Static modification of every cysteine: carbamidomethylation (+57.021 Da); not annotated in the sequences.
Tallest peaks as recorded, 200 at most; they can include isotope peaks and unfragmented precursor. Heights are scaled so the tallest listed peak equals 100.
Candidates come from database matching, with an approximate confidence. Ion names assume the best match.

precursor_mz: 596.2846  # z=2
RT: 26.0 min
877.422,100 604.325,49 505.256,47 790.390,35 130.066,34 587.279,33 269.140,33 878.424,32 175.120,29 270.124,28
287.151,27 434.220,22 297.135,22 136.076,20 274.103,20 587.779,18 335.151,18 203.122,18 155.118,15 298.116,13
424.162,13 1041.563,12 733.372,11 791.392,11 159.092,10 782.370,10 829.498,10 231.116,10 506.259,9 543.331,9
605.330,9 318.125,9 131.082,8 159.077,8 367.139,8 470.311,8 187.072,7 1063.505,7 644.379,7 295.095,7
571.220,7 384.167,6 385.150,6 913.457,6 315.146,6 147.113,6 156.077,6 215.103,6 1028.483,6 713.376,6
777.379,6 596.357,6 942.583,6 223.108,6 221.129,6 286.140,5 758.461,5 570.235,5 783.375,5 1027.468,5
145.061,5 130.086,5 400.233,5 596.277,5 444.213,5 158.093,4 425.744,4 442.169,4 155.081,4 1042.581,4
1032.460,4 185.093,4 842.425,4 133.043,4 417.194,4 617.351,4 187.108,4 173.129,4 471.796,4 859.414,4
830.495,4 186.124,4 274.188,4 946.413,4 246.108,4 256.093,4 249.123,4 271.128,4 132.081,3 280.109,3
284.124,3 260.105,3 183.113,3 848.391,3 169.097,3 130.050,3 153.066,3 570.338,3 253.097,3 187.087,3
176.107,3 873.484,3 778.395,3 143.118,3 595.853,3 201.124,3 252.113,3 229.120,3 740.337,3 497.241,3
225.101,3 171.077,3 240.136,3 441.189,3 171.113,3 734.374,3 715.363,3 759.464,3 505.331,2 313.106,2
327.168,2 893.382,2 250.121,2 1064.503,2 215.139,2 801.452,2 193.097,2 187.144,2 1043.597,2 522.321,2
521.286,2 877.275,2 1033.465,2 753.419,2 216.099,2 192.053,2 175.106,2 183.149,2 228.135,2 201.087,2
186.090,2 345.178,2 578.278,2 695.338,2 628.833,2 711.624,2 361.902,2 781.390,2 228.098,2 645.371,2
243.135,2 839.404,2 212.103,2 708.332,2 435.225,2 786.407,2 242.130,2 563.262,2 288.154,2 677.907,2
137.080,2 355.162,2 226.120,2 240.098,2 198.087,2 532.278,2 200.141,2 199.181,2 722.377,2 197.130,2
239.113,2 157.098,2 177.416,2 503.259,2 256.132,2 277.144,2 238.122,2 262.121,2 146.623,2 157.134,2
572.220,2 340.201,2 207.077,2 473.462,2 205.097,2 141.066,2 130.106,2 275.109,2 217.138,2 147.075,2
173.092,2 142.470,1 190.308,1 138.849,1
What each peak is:
  133.04 imm(C(cam))
  143.12 internal VA-CO
  145.06 internal SG
  158.09 y1-NH3
  159.08 internal GE-CO
  159.09 imm(W)
  171.11 internal VA
  175.12 y1
  187.07 internal GE
  201.12 internal EV-CO
  229.12 internal EV
  256.09 internal SGE-H2O
  260.11 internal VC
  274.10 internal SGE
  275.11 internal SGE iso1
  286.14 internal GEV
  287.15 a2
  288.15 a2 iso1
  297.14 b2-H2O
  298.12 b2-NH3
  315.15 b2
  318.13 y2-NH3
  335.15 y2
  384.17 b3-H2O
  385.15 b3-NH3
  417.19 y3-NH3
  434.22 y3
  435.23 y3 iso1
  441.19 b4-H2O
  442.17 b4-NH3
  505.26 y4
  506.26 y4 iso1
  570.24 b5-H2O
  571.22 b5-NH3
  572.22 b5-NH3 iso1
  587.28 prec-H2O^2
  587.78 prec-H2O^2 iso1
  604.33 y5
  605.33 y5 iso1
  715.36 y6-H2O
  733.37 y6
  734.37 y6 iso1
  740.34 b7-H2O
  790.39 y7
  791.39 y7 iso1
  839.40 b8-H2O
  859.41 y8-H2O
  877.42 y8
  878.42 y8 iso1
  1063.51 y9
  1064.50 y9 iso1
Sequence: QWSGEVAVCR (confidence 99%)
PTMs: only the fixed ones
Mass error: +3.7 ppm
Backbone bonds with an ion: 9 of 9
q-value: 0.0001
Protein's organism: Mus musculus
Neutral mass: 1190.555 Da
Residues the ladder does not order: none

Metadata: Species: Mus musculus. Digested with trypsin. MS2 spectra: HCD, acquired on Q Exactive.